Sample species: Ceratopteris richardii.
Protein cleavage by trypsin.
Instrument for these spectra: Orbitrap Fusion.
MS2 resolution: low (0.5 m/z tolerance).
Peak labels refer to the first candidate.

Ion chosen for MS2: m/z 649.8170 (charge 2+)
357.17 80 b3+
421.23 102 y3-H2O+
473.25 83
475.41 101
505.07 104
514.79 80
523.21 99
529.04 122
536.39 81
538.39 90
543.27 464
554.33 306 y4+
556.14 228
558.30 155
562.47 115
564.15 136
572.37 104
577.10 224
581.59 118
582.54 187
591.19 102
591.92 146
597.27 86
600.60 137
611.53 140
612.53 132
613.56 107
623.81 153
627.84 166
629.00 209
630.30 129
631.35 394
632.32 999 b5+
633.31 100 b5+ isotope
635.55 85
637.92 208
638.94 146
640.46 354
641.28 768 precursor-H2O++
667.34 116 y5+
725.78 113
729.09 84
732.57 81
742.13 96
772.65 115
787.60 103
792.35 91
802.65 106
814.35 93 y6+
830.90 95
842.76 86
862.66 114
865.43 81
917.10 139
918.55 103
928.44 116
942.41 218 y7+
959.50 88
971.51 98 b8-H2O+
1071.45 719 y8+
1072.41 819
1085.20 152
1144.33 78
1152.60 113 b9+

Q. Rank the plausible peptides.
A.
1. VQEQFLDEYK [99%]

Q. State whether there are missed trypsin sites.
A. None present.